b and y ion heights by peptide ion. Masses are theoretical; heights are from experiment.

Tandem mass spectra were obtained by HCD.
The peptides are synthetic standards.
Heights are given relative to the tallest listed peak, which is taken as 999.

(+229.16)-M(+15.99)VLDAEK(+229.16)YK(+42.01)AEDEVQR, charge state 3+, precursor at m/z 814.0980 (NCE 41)
(175.12,779) y1|(303.18,120) y2|(377.21,130) b1|(402.25,370) y3|(476.27,50) b2
(531.29,999) y4|(589.36,30) b3|(631.36,60) b7^2+|(646.32,250) y5|(704.39,30) b4
(712.90,30) b8^2+|(768.91,160) y10^2+|(775.36,90) y6|(797.95,30) b9^2+|(833.44,30) y11^2+
(846.40,250) y7|(868.95,280) y12^2+|(926.47,40) y13^2+|(983.01,70) y14^2+|(1016.50,170) y8
(1032.54,70) y15^2+|(1179.56,150) y9

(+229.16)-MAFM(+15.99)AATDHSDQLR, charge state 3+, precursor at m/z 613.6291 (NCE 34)
(175.12,519) y1|(378.19,769) y6^2+|(416.26,460) y3|(432.25,360) b2|(435.71,250) y7^2+
(486.23,330) y8^2+|(531.29,210) y4|(579.32,949) b3|(618.32,999) y5|(712.31,170) b11^2+
(726.35,699) b4|(755.38,859) y6|(797.39,440) b5|(870.41,559) y7|(971.45,579) y8
(1042.49,270) y9|(1084.50,170) b8|(1113.53,240) y10

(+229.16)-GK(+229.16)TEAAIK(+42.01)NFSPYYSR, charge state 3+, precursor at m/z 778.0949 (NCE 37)
(175.12,290) y1|(262.15,80) y2|(287.19,40) b1|(322.73,40) b2^2+|(343.17,30) y5^2+
(373.25,30) b3^2+|(425.21,90) y3|(437.77,589) b4^2+|(473.29,669) b5^2+|(508.81,999) b6^2+
(565.35,350) b7^2+|(588.28,50) y4|(644.45,30) b2|(650.41,290) b8^2+|(685.33,320) y5
(707.43,300) b9^2+|(772.36,230) y6|(780.96,50) b10^2+|(824.48,30) b11^2+|(874.54,110) b4
(919.43,130) y7|(945.58,140) b5|(1016.61,200) b6|(1033.47,280) y8|(1079.58,50) b15^2+
(1129.70,70) b7|(1203.58,210) y9|(1299.80,20) b8|(1316.66,40) y10|(1387.70,20) y11
(1458.74,30) y12

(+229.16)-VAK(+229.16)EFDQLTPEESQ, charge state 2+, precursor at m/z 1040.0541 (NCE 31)
(147.08,100) y1|(234.11,110) y2|(329.24,90) b1|(363.15,70) y3|(400.28,50) b2
(492.19,20) y4|(589.25,869) y5|(638.87,420) b7^2+|(690.29,160) y6|(695.41,500) b8^2+
(745.93,999) b9^2+|(757.53,50) b3|(794.46,50) b10^2+|(858.98,290) b11^2+|(886.58,60) b4
(923.50,330) b12^2+|(931.44,30) y8|(967.02,170) b13^2+|(1033.64,60) b5|(1148.67,280) b6
(1276.73,190) b7|(1389.81,200) b8|(1490.86,370) b9

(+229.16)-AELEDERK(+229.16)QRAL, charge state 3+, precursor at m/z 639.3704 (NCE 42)
(132.10,10) y1|(203.14,10) y2|(301.21,140) b1|(359.24,40) y3|(430.25,260) b2
(487.30,70) y4|(500.83,150) y6^2+|(536.78,10) b7^2+|(543.33,150) b3|(565.35,999) y7^2+
(622.87,80) y8^2+|(672.38,160) b4|(687.39,30) y9^2+|(715.41,70) b8^2+|(743.93,60) y10^2+
(779.44,50) b9^2+|(787.40,669) b5|(808.45,10) y11^2+|(844.56,40) y5|(916.45,30) b6

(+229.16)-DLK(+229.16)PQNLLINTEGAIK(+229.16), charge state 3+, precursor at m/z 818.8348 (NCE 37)
(345.20,120) b1|(376.28,400) y1|(408.27,160) b3^2+|(456.80,20) b4^2+|(458.28,50) b2
(489.36,200) y2|(520.83,120) b5^2+|(560.40,90) y3|(577.85,859) b6^2+|(617.42,400) y4
(634.39,999) b7^2+|(690.93,839) b8^2+|(746.46,190) y5|(747.48,290) b9^2+|(804.50,180) b10^2+
(815.54,170) b3|(847.51,180) y6|(855.02,30) b11^2+|(919.54,30) b12^2+|(948.05,40) b13^2+
(961.55,320) y7|(983.57,20) b14^2+|(999.11,10) y14^2+|(1040.65,20) b5|(1055.65,20) y15^2+
(1074.64,180) y8|(1154.69,50) b6|(1187.72,60) y9|(1267.78,40) b7|(1300.80,20) y10
(1380.86,40) b8|(1414.85,10) y11|(1493.95,20) b9|(1639.96,30) y13

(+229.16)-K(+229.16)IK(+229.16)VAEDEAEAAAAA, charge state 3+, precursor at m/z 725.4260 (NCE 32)
(161.09,566) y2|(232.13,100) y3|(303.17,33) y4|(529.39,133) b3^2+|(578.92,133) b4^2+
(587.43,67) b1|(614.44,100) b5^2+|(678.96,133) b6^2+|(736.48,566) b7^2+|(801.00,433) b8^2+
(836.52,466) b9^2+|(901.04,999) b10^2+|(936.56,732) b11^2+|(972.07,366) b12^2+|(1007.59,67) b13^2+

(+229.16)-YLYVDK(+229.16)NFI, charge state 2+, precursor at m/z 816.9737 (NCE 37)
(279.17,20) y2|(393.23,999) b1|(506.32,679) b2|(620.87,170) b6^2+|(669.38,549) b3
(677.89,360) b7^2+|(750.47,659) y4|(768.45,240) b4|(865.50,250) y5|(883.48,589) b5
(964.57,190) y6|(1127.63,280) y7|(1240.71,200) y8

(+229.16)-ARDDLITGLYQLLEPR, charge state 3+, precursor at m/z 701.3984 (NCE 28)
(175.12,50) y1|(272.17,999) y2|(286.67,110) b3^2+|(344.18,719) b4^2+|(400.73,80) b5^2+
(401.21,140) y3|(457.27,210) b6^2+|(459.76,60) y7^2+|(507.79,190) b7^2+|(514.30,170) y4
(536.30,140) b8^2+|(592.85,410) b9^2+|(595.33,40) y10^2+|(627.38,190) y5|(674.38,340) b10^2+
(738.41,380) b11^2+|(755.44,200) y6|(794.95,290) b12^2+|(851.49,250) b13^2+|(913.53,30) b6
(916.01,729) b14^2+|(918.50,180) y7|(1071.60,30) b8|(1088.61,60) y9|(1184.68,50) b9
(1189.66,80) y10|(1415.83,70) y12

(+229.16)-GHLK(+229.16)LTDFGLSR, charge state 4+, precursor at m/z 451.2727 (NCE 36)
(175.12,140) y1|(212.63,240) b2^2+|(262.15,150) y2|(269.17,110) b3^2+|(287.19,120) b1
(298.87,559) b4^3+|(336.56,70) b5^3+|(370.25,10) b6^3+|(375.24,100) y3|(408.59,140) b7^3+
(424.25,999) b2|(432.26,500) y4|(447.80,629) b4^2+|(504.34,70) b5^2+|(537.33,50) b3
(554.87,30) b6^2+|(579.32,460) y5|(612.38,220) b7^2+|(633.37,70) y9^2+|(685.91,10) b8^2+
(689.92,20) y10^2+|(694.35,240) y6|(714.42,30) b9^2+|(795.40,160) y7|(908.48,50) y8

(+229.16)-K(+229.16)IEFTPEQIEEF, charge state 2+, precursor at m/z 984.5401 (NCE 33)
(166.09,120) y1|(295.13,30) y2|(424.17,20) y3|(587.43,140) b1|(587.87,20) b6^2+
(652.39,380) b7^2+|(700.51,80) b2|(716.42,999) b8^2+|(772.96,220) b9^2+|(829.55,120) b3
(837.48,260) b10^2+|(891.41,30) y7|(902.00,120) b11^2+|(976.62,120) b4|(1077.67,290) b5
(1303.77,80) b7|(1431.82,70) b8

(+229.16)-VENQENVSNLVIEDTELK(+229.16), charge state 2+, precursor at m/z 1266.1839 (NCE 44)
(329.24,959) b1|(376.28,999) y1|(458.28,949) b2|(489.36,589) y2|(572.32,729) b3
(618.40,160) y3|(700.38,589) b4|(719.45,470) y4|(829.43,759) b5|(834.48,150) y5
(916.50,80) y14^2+|(943.47,929) b6|(963.52,140) y6|(1042.54,280) b7|(1076.60,120) y7
(1129.57,120) b8|(1175.67,40) y8|(1243.61,270) b9|(1356.70,50) b10